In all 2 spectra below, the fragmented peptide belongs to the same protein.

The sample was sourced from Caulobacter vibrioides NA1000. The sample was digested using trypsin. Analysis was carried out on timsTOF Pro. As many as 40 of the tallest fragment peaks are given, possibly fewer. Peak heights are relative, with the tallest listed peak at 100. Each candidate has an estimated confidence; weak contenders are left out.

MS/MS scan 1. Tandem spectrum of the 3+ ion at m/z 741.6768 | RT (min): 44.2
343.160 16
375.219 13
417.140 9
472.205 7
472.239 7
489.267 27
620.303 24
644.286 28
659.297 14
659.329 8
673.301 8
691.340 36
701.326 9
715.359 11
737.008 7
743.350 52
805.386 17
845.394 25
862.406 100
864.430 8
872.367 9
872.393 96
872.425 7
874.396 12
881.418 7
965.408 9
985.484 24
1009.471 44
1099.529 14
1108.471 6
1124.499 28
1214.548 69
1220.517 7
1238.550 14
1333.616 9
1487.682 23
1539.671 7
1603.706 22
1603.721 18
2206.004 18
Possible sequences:
- IHMFDVEINDFGNAMNDLK (prob. 0.99)
Peak labels:
y3 375.219
y4 489.267
y5 620.303
y6 691.340
y7 805.386
y8 862.406
y9 1009.471
y10 1124.499
y11 1238.550
b5 644.286
b6 743.350
b7 872.393
b8 985.484
b9 1099.529
b10 1214.548
b14 1603.721
y4-NH3 472.239
y8-NH3 845.394
y11-H2O 1220.517
y12-H2O 1333.616
a6 715.359
IND internal 343.160
EIND internal 472.205

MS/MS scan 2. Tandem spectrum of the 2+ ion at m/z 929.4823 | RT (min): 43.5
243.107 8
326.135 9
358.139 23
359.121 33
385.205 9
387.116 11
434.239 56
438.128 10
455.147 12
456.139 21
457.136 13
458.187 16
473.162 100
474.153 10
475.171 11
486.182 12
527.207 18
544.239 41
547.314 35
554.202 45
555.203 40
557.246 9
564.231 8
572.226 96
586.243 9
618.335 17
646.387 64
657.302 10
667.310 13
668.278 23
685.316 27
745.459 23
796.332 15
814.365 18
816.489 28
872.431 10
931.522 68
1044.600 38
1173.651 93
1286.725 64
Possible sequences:
- NDQDVLELDAVVITASR (prob. 0.99)
Peak labels:
y4 434.239
y5 547.314
y6 646.387
y7 745.459
y8 816.489
y9 931.522
y10 1044.600
y11 1173.651
y12 1286.725
b3 358.139
b4 473.162
b5 572.226
b6 685.316
b7 814.365
b4-H2O 455.147
b4-NH3 456.139
b5-NH3 555.203
b6-H2O 667.310
b6-NH3 668.278
b7-H2O 796.332
a5 544.239
DQD internal 359.121
DQDV internal 458.187

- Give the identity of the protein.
  TonB-dependent receptor SucA (CCNA_01194, A0A0H3C7C3).

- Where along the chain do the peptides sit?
  NDQDVLELDAVVITASR (31-47), IHMFDVEINDFGNAMNDLK (399-417).

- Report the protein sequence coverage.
  Coverage = 36/817 residues = 4%.